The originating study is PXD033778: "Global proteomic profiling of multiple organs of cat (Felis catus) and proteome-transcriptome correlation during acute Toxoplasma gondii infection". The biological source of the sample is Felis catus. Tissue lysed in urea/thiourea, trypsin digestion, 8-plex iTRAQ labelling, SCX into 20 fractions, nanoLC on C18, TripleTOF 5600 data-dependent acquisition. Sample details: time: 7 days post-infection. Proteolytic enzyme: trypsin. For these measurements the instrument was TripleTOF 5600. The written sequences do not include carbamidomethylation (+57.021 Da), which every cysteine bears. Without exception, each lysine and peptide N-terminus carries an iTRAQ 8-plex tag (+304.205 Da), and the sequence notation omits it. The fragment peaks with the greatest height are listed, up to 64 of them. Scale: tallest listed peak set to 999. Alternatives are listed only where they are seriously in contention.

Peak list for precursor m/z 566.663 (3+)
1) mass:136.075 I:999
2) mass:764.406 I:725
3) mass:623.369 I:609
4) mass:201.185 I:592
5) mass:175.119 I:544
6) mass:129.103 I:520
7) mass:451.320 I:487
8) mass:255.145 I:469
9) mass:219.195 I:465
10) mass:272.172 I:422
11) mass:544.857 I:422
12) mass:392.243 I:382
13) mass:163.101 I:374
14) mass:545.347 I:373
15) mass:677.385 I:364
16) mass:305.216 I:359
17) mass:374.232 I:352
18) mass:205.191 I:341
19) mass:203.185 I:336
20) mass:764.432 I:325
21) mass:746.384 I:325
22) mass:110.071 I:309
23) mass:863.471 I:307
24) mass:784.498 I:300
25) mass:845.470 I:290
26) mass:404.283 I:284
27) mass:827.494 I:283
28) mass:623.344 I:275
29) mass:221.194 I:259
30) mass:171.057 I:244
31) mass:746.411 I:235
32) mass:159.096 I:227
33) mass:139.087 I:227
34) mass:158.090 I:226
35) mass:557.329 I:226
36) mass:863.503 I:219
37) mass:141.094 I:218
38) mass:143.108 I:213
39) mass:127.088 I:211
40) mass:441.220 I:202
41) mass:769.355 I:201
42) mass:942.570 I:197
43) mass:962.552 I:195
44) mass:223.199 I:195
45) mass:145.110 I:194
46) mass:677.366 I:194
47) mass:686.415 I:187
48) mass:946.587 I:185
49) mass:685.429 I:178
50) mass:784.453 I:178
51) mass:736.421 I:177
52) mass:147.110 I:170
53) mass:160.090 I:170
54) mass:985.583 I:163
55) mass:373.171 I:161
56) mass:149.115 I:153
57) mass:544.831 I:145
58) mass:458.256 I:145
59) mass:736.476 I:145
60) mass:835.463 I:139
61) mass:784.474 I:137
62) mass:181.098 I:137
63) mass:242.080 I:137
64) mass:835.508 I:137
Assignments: internal-IGDS = 373.17; b1 = 392.24; y1 = 451.32; y3 = 623.37; b4 = 677.39; b5-H2O = 746.41; b5 = 764.41; y5 = 835.51; b6-H2O = 845.47; b6 = 863.47; b7 = 962.55
Suggested sequence: SIGDSVVIGDK
Reliability: fairly high, 90%
PTMs: only the fixed ones | Chemical formula: C60[13C]14H128N18[15N]2O24 | Monoisotopic mass: 1696.9821 Da | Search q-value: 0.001 | From protein: Inositol 1,4,5-trisphosphate receptor (ITPR1, A0ABI7W0Q8) | Location: 171-181